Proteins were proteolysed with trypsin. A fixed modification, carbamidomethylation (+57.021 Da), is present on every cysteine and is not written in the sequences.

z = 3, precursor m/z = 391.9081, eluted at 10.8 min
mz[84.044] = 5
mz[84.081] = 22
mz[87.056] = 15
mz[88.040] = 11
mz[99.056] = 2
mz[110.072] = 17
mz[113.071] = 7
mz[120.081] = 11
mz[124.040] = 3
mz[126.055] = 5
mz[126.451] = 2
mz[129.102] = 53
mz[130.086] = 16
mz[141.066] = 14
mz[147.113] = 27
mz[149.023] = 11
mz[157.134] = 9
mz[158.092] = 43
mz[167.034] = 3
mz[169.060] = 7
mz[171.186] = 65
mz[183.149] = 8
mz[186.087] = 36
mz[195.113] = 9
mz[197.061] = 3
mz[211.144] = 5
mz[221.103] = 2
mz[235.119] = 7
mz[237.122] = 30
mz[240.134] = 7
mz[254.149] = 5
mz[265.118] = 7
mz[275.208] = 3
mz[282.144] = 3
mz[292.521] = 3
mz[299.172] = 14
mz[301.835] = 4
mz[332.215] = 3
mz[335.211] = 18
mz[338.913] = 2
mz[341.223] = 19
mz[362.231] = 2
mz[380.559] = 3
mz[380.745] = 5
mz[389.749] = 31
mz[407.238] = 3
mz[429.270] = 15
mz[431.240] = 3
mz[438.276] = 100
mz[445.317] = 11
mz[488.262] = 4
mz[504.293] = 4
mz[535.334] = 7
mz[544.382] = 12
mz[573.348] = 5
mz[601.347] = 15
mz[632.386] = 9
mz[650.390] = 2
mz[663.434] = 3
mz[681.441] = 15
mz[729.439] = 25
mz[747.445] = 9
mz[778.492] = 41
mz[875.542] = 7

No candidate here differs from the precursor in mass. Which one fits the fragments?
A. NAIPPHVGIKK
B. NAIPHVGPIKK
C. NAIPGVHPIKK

A, namely NAIPPHVGIKK. Counting the matched b and y ions gives 12 for A, 8 for B and 8 for C.

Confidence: 0.99
Ions assigned: [(84.081, "immonium K-NH3"), (87.056, "a1+"), (110.072, "immonium H"), (129.102, "y1-H2O+"), (130.086, "y1-NH3+"), (147.113, "y1+"), (158.092, "a2+"), (169.060, "b2-NH3+"), (183.149, "internal IP-CO"), (186.087, "b2+"), (195.113, "internal PP"), (211.144, "internal IP"), (235.119, "internal PH"), (275.208, "y2+"), (282.144, "b3-NH3+"), (292.521, "y8+++"), (299.172, "b3+"), (341.223, "y6++"), (389.749, "y7++"), (407.238, "internal HVGI"), (431.240, "internal PPHV"), (438.276, "y8++"), (445.317, "y4+"), (488.262, "internal PPHVG"), (504.293, "internal PHVGI"), (544.382, "y5+"), (601.347, "internal PPHVGI"), (632.386, "internal PHVGIK"), (681.441, "y6+"), (778.492, "y7+"), (875.542, "y8+")]